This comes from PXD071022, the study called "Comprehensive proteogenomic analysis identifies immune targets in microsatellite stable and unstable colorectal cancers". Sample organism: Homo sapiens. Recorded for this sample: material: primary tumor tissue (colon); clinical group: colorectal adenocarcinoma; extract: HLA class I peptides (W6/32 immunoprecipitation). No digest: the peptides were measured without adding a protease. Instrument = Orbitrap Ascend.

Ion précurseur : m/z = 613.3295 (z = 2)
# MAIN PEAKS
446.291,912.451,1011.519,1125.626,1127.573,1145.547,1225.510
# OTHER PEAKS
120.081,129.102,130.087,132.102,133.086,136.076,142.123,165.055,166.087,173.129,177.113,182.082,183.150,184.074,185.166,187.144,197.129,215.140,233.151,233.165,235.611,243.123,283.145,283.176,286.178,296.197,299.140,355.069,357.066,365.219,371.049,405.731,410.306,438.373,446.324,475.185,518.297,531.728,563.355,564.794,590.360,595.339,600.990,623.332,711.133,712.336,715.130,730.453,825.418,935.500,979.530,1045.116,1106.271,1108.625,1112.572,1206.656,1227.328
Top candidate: ITVSLSEMFAK 99%
PTMs: none
Formula: C55H92N12O17S
Monoisotopic mass: 1224.6424 Da
Precursor mass error: +1.7 ppm
Intensity explained: 30%
Order not fixed by the main ion series: S6-M8, F9-K11
Fragment assignments:
120.08 Imm-F
129.10 y1-H2O+
130.09 y1-NH3+
187.14 a2+
197.13 b2-H2O+
215.14 b2+
296.20 b3-H2O+
365.22 y3+
712.34 y6+
825.42 y7+
912.45 y8+
1011.52 y9+
1112.57 y10+